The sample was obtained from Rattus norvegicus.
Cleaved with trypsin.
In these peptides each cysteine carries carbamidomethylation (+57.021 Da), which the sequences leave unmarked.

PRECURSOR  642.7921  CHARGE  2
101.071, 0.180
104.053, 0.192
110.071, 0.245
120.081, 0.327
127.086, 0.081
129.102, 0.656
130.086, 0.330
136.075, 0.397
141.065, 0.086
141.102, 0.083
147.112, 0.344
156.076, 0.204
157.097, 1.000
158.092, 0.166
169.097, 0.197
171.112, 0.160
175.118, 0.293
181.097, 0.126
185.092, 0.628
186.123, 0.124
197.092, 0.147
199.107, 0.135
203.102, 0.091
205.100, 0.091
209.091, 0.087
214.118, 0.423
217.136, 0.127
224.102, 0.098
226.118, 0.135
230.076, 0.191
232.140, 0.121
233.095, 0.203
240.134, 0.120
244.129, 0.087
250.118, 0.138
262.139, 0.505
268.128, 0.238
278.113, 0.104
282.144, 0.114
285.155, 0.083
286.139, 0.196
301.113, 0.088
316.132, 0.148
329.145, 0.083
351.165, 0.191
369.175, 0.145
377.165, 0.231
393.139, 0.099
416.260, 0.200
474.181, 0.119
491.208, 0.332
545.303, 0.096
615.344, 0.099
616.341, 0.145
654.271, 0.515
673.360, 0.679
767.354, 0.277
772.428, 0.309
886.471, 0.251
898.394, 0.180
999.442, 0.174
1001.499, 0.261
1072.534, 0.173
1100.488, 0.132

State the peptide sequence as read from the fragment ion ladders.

Taking the precursor at m/z 642.7921 with its charge of 2+, we get a neutral mass of 1283.570 Da.

y-ion ladder, read starting at the C-terminus, from H2O plus a proton (19.018):
y1 147.112: +128.094 = K
y2 262.139: +115.027 = D
y3 377.165: +115.026 = D
y4 491.208: +114.043 = N
y5 654.271: +163.063 = Y
y6 767.354: +113.083 = L/I
y7 898.394: +131.040 = M
y8 999.442: +101.048 = T
y9 1100.488: +101.046 = T
Last y ion to MH+: 184.09 = maybe P + S; order not shown

b series from the N-terminal end, starting value H+ (1.007):
b2 185.092: +184.085 = maybe P + S; order not shown
b3 286.139: +101.047 = T

That gives [184.085]TTMLYNDDK; these steps do not settle the rest. I and L are not distinguished.

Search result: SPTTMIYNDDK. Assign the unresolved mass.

SP accounts for the 184.085 gap (calc. 184.085).
Peptide mass: 1283.570 Da (calculated).

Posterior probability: 0.99
Peaks accounted for:
ion	m/z
immonium M	104.053
y1-H2O	129.102
y1-NH3	130.086
immonium Y	136.075
y1	147.112
a2	157.097
internal PT-CO	171.112
internal PT-H2O	181.097
b2	185.092
internal PT	199.107
internal TT	203.102
internal TM-CO	205.100
internal ND	230.076
internal TM	233.095
y2-H2O	244.129
internal YN-CO	250.118
y2	262.139
b3-H2O	268.128
internal YN	278.113
b3	286.139
b4-H2O	369.175
y3	377.165
internal YND	393.139
y4-NH3	474.181
y4	491.208
y5	654.271
y6	767.354
y7	898.394
y8	999.442
y9	1100.488